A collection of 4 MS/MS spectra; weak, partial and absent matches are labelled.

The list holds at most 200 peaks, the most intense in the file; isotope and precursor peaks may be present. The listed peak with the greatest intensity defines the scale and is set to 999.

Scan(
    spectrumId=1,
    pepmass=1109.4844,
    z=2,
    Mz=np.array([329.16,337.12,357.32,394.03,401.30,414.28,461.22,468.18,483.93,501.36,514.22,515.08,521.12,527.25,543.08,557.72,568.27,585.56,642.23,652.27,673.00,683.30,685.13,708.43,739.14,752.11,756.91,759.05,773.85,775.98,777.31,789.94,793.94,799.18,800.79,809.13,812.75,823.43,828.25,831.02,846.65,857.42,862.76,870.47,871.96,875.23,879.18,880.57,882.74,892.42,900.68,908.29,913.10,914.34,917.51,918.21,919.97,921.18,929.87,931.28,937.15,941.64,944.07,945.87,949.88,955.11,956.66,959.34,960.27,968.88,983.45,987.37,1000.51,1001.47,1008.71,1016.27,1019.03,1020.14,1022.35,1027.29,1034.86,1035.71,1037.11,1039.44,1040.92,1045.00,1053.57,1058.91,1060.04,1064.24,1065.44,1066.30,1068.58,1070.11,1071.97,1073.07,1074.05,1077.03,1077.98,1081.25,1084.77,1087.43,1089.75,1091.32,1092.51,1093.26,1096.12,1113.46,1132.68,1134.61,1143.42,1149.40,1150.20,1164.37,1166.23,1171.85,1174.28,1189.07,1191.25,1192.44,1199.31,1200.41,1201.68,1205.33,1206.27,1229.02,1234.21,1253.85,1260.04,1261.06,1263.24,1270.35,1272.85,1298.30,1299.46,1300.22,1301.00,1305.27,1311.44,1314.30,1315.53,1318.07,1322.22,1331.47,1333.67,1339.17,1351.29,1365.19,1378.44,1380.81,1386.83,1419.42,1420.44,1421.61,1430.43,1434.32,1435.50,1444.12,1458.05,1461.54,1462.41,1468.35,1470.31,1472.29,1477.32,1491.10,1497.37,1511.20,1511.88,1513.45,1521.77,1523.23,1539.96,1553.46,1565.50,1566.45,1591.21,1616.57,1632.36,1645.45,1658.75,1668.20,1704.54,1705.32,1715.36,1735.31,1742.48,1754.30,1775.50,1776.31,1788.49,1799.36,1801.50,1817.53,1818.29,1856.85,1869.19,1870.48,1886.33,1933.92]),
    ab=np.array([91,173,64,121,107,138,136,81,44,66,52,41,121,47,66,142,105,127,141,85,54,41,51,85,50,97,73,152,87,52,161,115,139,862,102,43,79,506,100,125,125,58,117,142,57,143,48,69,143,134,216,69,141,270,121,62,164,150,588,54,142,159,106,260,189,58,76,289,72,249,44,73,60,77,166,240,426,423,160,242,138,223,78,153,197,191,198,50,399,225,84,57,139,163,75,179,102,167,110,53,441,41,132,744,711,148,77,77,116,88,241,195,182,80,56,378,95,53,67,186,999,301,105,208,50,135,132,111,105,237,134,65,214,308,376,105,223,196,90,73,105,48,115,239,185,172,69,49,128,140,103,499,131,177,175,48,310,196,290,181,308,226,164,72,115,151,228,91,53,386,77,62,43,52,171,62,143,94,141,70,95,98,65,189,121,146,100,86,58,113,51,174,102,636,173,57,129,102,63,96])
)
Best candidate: GMM(+15.99)EEYYVGDIDPSTIPER
Assignment confidence: weak, 45%
Also possible: GM(+15.99)MEEYYVGDIDPSTIPER (weak, 45%)
These differ only in where the modification sits.
Protein: Cytochrome b5 heme-binding domain-containing protein (KP509_26G014600, A0A8T2RKL3); Location: 72-90; Measured neutral mass: 2216.954 Da
Annotated peaks under the best match: y6-NH3 = 685.13, b6-H2O = 739.14, b6 = 756.91, y7 = 799.18, y14++ = 812.75, y8 = 914.34, b7 = 919.97, b8 = 1019.03, y9 = 1027.29, b10 = 1191.25, y11 = 1199.31, y11 isotope = 1200.41, y12 = 1298.30, b12 = 1419.42, b12 isotope = 1420.44, y13 = 1461.54, b15 = 1704.54, b16 = 1817.53

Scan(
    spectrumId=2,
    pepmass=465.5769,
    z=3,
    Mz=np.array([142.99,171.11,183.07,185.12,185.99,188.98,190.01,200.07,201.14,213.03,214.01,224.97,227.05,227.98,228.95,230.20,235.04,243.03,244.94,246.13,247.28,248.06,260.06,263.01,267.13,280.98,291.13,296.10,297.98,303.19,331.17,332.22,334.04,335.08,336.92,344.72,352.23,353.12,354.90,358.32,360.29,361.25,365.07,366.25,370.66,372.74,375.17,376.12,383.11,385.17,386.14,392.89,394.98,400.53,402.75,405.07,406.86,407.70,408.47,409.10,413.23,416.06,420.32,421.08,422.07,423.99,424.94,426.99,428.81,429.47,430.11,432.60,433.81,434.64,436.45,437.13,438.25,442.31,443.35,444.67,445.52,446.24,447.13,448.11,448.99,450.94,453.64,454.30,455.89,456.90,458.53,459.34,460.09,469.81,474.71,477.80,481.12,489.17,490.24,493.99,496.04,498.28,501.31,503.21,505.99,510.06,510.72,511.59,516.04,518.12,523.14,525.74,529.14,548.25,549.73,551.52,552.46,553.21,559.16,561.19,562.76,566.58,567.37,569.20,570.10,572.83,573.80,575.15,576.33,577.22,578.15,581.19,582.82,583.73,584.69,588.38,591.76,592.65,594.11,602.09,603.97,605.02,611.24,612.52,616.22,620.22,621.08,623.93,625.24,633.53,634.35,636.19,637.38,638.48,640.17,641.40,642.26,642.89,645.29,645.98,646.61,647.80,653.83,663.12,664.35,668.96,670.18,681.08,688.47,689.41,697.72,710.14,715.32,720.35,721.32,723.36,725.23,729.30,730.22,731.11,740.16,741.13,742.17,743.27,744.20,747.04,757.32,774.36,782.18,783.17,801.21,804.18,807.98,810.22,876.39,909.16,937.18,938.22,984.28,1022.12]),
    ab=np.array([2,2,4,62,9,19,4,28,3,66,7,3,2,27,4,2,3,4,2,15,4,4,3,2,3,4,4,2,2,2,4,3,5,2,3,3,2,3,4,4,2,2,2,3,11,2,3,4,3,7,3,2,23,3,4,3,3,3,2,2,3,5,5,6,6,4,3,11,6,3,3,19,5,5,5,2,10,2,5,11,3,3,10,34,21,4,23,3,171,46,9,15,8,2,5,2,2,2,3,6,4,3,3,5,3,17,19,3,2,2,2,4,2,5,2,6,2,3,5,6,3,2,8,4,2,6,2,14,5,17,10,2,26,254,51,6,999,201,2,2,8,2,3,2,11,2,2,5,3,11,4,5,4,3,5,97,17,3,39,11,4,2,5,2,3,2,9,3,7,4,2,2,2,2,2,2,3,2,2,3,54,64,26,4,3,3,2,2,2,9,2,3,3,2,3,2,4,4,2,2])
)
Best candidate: LVYTNDKGEEVK
Assignment confidence: very strong, 99%
Formula: C61H99N15O22; Calculated mass: 1393.7089 Da; Precursor error: -0.0 ppm; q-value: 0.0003; Protein: Ferredoxin--NADP reductase, chloroplastic (KP509_04G111900, A0A8T2V472); Location: 182-193; Measured neutral mass: 1393.709 Da
Annotated peaks: a2 = 185.12, b2 = 213.03, y10+++ = 394.98, y10-H2O++ = 582.82, y10-NH3++ = 583.73, y10++ = 591.76, y11++ = 641.40

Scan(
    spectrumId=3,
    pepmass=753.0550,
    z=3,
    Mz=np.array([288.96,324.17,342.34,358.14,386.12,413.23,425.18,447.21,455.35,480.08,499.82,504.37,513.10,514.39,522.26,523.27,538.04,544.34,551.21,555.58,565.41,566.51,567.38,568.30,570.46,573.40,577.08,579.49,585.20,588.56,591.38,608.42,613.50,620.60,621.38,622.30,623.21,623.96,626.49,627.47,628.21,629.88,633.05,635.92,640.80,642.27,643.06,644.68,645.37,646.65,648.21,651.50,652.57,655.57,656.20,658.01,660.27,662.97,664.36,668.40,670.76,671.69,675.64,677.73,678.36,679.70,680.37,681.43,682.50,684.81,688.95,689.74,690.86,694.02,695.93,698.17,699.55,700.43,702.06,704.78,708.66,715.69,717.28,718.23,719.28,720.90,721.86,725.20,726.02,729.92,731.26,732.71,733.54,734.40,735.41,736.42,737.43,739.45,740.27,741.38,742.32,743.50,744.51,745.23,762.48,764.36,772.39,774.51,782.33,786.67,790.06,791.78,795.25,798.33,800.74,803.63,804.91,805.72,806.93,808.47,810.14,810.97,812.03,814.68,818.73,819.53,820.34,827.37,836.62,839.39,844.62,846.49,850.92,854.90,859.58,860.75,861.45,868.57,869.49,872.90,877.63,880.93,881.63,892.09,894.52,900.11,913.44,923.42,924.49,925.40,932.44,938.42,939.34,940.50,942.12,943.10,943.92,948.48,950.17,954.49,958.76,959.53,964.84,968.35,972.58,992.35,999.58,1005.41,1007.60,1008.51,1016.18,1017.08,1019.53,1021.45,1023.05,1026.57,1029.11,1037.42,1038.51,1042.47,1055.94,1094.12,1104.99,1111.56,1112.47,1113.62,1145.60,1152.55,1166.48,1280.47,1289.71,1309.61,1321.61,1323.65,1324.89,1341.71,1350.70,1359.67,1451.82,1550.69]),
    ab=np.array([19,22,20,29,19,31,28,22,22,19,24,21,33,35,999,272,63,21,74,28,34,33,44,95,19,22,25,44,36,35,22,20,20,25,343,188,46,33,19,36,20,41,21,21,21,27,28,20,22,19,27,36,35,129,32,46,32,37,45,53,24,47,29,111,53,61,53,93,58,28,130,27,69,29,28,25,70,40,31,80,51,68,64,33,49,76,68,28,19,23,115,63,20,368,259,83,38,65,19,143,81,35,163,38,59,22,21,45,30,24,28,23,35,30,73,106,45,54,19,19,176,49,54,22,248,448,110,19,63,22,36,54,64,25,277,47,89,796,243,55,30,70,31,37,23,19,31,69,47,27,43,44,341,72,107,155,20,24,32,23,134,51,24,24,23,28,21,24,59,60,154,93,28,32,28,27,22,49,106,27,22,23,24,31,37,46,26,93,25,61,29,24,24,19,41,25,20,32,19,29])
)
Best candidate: ELVATGKPDSFSGSFLVPSYR
Assignment confidence: very strong, 99%
Formula: C103H157N25O32; Calculated mass: 2256.1426 Da; Precursor error: +0.2 ppm; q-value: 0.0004; Protein: 33 kDa subunit of oxygen evolving system of photosystem II (KP509_13G017600, A0A8T2TH01); Location: 215-235; Measured neutral mass: 2256.143 Da
Annotated peaks: b4 = 413.23, y3 = 425.18, y4 = 522.26, y4 isotope = 523.27, y5 = 621.38, b7-H2O = 681.43, b14++ = 688.95, y13++ = 731.26, y6 = 734.40, b16-H2O++ = 810.14, b16++ = 818.73, b17-H2O++ = 859.58, b17++ = 868.57, y18++ = 958.76, b11 = 1145.60, b13 = 1289.71

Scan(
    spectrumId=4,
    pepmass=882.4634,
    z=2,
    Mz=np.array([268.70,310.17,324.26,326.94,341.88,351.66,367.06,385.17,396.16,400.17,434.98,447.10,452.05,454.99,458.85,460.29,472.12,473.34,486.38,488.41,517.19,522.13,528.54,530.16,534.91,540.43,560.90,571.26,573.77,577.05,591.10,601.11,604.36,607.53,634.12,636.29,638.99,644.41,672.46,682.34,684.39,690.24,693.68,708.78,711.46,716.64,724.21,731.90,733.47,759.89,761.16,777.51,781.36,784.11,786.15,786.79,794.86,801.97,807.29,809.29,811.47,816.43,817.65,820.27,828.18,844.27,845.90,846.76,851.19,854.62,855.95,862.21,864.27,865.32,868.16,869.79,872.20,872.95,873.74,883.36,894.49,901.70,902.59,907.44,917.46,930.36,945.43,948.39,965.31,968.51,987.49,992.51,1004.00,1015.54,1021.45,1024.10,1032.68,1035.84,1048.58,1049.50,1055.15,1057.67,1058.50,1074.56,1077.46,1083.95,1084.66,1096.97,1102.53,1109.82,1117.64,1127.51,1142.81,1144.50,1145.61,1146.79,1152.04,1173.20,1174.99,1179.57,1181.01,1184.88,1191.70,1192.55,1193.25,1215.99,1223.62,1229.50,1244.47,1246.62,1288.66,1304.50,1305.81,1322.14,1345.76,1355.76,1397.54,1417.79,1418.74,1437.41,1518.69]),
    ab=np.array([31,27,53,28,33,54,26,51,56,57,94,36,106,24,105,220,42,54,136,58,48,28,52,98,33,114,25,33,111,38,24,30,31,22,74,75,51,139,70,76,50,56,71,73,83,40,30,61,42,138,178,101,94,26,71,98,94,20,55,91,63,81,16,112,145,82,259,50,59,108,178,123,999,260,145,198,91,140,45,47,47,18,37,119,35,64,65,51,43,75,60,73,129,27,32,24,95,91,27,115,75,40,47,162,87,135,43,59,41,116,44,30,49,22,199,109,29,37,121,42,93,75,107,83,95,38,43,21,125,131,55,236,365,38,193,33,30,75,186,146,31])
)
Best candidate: EAFAVTAEETAAILTAR
Assignment confidence: very strong, 99%
Formula: C77H126N20O27; Calculated mass: 1762.9101 Da; Precursor error: +1.2 ppm; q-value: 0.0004; Protein: Uncharacterized protein (KP509_13G045000, A0A8T2TD74); Location: 181-197; Measured neutral mass: 1762.912 Da
Annotated peaks: y4 = 460.29, y6 = 644.41, y8 = 816.43, b9-H2O = 930.36, b9 = 948.39, a10 = 1021.45, b10 = 1049.50, y10 = 1074.56, b11-H2O = 1102.53, y11-H2O = 1127.51, y11 = 1145.61, y11 isotope = 1146.79, b12 = 1191.70, b12 isotope = 1192.55, y12 = 1246.62, b13 = 1304.50, y13 = 1345.76, b14 = 1417.79, b15 = 1518.69

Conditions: Sampled organism(s): Ceratopteris richardii. Frozen fronds powdered, extracted in Tris/NaCl/NP40 buffer, fractionated by SEC (BioSep SEC-s4000), SP3 bead digestion with trypsin, C18 desalting, Orbitrap Fusion data-dependent CID, 75 min gradient. The protease used was trypsin. The data come from Orbitrap Fusion. Fragment masses are of low resolution, good to about 0.5 m/z.